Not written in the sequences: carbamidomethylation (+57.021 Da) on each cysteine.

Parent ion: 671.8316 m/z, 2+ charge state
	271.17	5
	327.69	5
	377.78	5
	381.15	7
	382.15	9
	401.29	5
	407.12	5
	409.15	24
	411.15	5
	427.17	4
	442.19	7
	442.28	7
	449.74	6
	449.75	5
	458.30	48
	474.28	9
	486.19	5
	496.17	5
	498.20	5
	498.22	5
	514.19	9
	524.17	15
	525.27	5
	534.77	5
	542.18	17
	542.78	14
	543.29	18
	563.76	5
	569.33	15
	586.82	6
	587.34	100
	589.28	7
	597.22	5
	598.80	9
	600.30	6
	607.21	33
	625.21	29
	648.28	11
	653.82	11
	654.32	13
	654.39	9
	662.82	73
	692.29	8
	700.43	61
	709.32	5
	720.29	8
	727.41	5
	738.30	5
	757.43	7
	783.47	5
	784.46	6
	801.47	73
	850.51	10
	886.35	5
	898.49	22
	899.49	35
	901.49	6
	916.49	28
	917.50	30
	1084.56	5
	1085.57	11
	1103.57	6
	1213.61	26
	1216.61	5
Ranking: {"EQ(-17.03)WDTIEGLIR": "moderate"}
Neutral mass: 1341.649 Da
Fragment assignments:
458.30: y4
587.34: y5
700.43: y6
801.47: y7
916.49: y8
1213.61: y10
542.18: b4
271.17: y2-NH3
569.33: y5-H2O
783.47: y7-H2O
784.46: y7-NH3
898.49: y8-H2O
449.75: y8-H2O(2+)
1084.56: y9-H2O
1085.57: y9-NH3
542.78: y9-H2O(2+)
598.80: y10-NH3(2+)
409.15: b3-H2O
524.17: b4-H2O
625.21: b5-H2O
738.30: b6-H2O
514.19: a4
662.82: precursor-H2O(2+)
543.29: y9-H2O(2+) isotope
917.50: y8 isotope

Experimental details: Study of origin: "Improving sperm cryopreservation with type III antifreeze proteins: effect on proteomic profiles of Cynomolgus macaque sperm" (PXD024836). The sample: organism: Macaca fascicularis; material: sperm. Protein cleavage by trypsin. Spectra from timsTOF Pro.